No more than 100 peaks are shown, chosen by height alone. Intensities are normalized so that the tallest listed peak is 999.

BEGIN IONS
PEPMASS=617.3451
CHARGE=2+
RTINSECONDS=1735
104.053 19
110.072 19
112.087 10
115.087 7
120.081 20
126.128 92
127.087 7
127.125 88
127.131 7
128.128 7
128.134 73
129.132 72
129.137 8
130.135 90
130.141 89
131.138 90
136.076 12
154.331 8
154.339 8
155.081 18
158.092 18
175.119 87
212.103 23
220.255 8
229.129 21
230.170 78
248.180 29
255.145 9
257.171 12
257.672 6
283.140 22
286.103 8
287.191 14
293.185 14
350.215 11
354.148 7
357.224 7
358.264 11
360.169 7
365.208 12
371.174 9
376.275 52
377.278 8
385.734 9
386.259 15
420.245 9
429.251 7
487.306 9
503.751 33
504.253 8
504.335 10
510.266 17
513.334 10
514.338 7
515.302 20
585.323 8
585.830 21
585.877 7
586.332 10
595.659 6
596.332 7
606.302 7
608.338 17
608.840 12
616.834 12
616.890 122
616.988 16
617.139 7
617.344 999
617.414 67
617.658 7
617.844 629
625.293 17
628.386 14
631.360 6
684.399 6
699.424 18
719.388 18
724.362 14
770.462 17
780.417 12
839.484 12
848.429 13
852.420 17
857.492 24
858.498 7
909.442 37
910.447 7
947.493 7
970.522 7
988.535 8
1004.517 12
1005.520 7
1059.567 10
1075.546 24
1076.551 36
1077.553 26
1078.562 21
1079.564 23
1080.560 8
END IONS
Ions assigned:
y1 +R	175.12
y6	606.30
y7 +L	719.39
y8 +E	848.43
y9 +V	947.49
b1 +(+229.16)-G	287.19
b2 +V	386.26
b3 +E	515.30
b4 +L	628.39
b5 +A	699.42
b6 +A	770.46
b7 +S	857.49
b8 +M	988.54
b9 +A	1059.57
y1-NH3	158.09
y2-NH3	229.13
y3-NH3	360.17
b7-H2O	839.48
b8-H2O	970.52
a2	358.26
a3	487.31
parent-H2O²⁺	608.34
parent²⁺	617.34
M immonium	104.05
R-NH3 immonium	112.09
intact tag	230.17
tag reporter	126.13
tag reporter	127.13
tag reporter	127.13
tag reporter	128.13
tag reporter	128.13
tag reporter	129.13
tag reporter	129.14
tag reporter	130.14
tag reporter	130.14
tag reporter	131.14
parent-H2O²⁺ isotope	608.84
parent²⁺ isotope	617.84
b7 isotope	858.50
Rank 1: (+229.16)-GVELAASMAR, 0.99
Elemental formula: C49[13C]4H93N14[15N]O16S | Precursor error: +0.5 ppm | Intensity explained: 73% | Bond coverage: 9 of 9 | From protein: Altronate dehydratase (E8L03_20630, A0ABX6NMA0) | Residues: 121-130 | Taxon: Oceanidesulfovibrio marinus | Observed mass: 1232.676 Da | Stretches of unproven order: none

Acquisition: Sample origin: Oceanidesulfovibrio marinus. Sample conditions: run type: fraction series; strain: CS1; material: cells. The protein sample was treated with trypsin for digestion. The measurements used Q Exactive Plus as the mass spectrometer and HCD for fragmentation.